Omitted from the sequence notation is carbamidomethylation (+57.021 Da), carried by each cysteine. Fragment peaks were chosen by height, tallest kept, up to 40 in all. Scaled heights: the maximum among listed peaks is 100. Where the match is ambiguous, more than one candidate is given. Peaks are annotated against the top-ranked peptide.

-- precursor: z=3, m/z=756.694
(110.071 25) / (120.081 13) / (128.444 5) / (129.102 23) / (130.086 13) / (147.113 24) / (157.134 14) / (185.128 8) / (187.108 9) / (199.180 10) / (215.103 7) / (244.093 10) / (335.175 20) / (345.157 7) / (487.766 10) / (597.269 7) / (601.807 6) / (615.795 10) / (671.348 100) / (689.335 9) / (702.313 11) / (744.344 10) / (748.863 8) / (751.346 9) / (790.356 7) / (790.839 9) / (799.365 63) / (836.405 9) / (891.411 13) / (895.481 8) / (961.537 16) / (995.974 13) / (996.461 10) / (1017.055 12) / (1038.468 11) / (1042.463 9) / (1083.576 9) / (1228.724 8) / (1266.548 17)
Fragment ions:
mz,ion
147.113,y1 +K
335.175,y3 +GM
597.269,y5 +FD
744.344,y6 +F
891.411,y7 +F
1038.468,y8 +F
1266.548,y10 +NN
702.313,y11(2+) +H
799.365,y13(2+) +PP
1042.463,y17(2+)
185.128,b2 +AL
671.348,b6
615.795,b11(2+)
689.335,b12(2+) +F
836.405,b14(2+) +FF
995.974,b17(2+) +FDG
129.102,y1-H2O
130.086,y1-NH3
790.356,y13-H2O(2+)
790.839,y13-NH3(2+)
157.134,a2
110.071,immonium H
120.081,immonium F
First choice: ALSQRDPPHNNFFFFDGMK
Match confidence: 0.99
Mods: none
Chemical formula: C104H146N28O28S
Intensity explained: 75%
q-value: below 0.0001
Measured neutral mass: 2267.060 Da
Order not shown by the fragments: A1-L2, S3-D6, F15-D16

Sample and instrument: The study covers Homo sapiens and Mus musculus. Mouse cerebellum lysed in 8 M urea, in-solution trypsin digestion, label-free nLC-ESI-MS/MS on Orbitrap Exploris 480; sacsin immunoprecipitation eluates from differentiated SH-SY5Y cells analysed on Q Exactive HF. The sample: strain: C57BL/6; material: cerebellum; genotype: wild type; extract: whole tissue lysate (8 M urea); method: Orbitrap Exploris 480. enzyme=trypsin. How were the ions fragmented? By HCD.